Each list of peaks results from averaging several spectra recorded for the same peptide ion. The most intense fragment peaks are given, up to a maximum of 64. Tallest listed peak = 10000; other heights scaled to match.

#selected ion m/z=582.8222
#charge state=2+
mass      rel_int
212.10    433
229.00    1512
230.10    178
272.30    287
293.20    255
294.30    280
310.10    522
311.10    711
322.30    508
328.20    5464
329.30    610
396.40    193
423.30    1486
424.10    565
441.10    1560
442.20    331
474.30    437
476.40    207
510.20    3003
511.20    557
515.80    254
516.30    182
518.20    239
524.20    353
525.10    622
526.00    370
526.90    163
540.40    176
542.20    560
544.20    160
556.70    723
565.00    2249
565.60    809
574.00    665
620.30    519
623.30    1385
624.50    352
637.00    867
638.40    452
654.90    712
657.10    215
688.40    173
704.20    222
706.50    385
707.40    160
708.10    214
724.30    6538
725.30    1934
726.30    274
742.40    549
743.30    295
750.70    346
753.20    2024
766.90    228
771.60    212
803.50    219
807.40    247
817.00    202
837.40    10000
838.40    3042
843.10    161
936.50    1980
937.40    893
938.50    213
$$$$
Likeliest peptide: NNVITLSTFR (99%)
Mods: none
Molecular formula: C51H85N15O16
Theoretical neutral mass: 1163.6299 Da
From protein: Thiol peroxidase (tpx, P0A862)
Order taken from the database: T8-R10
Fragment ions: 837.40 y7, 724.30 y6, 328.20 b3, 838.40 y7 M+1, 510.20 y4, 936.50 y8, 441.10 b4, 229.00 b2, 423.30 y3 or b4-H2O, 623.30 y5, 937.40 y8 M+1, 311.10 b3-NH3, 525.10 b5-NH3, 542.20 b5, 511.20 y4 M+1, 742.40 b7, 310.10 b3-H2O, 212.10 b2-NH3, 524.20 b5-H2O, 442.20 b4 M+1, 743.30 b7 M+1

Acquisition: Sample species: Escherichia coli. The technique used to fragment the peptides was CID. Low-resolution MS/MS; allow 0.5 m/z on fragment masses.